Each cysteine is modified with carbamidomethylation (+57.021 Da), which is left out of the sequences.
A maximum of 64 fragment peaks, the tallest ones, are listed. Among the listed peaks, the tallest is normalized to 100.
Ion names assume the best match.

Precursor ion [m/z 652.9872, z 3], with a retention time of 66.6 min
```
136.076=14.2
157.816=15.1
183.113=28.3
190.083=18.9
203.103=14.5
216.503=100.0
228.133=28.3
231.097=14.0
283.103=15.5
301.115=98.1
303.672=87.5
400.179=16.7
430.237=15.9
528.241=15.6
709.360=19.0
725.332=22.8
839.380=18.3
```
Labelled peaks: y7^2 (430.237), b3 (301.115), b4 (400.179), b5 (528.241), y2-18 (228.133), b3-18 (283.103)
Best match: DGQVQVEVENVKQEENI
Confidence in the match: 0.90
PTMs: none | Formula: C81H133N23O33 | Mass error: -2.0 ppm | Matched intensity: 35% | Bond coverage: 4 of 16 | Taxon: Streptococcus mutans | Observed mass: 1955.940 Da | Residues whose order the peaks leave open: D1-Q3, V6-N10, V11-I17

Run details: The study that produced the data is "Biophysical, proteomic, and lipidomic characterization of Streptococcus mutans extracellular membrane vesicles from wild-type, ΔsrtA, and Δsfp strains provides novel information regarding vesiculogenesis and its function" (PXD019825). Organism(s): Streptococcus mutans serotype C. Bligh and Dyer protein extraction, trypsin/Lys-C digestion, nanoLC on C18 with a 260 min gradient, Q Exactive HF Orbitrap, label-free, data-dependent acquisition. Experimental condition: material: cytoplasmic membrane; medium: Terleckyj defined medium; genotype: wild type. The digestion used trypsin. Source instrument: Q Exactive HF.